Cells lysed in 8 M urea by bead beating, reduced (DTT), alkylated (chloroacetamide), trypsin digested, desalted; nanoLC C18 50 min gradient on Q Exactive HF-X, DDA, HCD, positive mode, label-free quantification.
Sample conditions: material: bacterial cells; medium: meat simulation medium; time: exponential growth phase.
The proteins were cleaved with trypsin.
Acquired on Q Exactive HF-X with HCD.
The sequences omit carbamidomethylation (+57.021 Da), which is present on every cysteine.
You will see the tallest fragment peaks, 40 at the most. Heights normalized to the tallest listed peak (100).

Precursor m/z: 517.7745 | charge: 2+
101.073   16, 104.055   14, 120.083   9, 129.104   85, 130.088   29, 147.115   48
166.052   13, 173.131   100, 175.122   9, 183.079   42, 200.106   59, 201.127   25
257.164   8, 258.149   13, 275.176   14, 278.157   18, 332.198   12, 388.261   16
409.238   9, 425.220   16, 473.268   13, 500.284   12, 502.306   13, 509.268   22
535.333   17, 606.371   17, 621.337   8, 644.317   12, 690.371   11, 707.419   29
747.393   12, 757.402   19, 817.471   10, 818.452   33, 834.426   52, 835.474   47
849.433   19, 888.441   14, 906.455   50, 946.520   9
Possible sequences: {"SLSGGMGIGQK": "uncertain, 40%", "SLSGGMGIQGK": "outside chance, 35%", "anything else": "outside chance, 25%"}
Two adjacent residues could be the other way round.
Fragment ions for the leading candidate:
  147.115 y1
  275.176 y2
  332.198 y3
  502.306 y5
  690.371 y7
  747.393 y8
  834.426 y9
  201.127 b2
  888.441 b10
  129.104 y1-H2O
  130.088 y1-NH3
  257.164 y2-H2O
  258.149 y2-NH3
  173.131 a2
  509.268 precursor-NH3^2
  101.073 imm Q
  104.055 imm M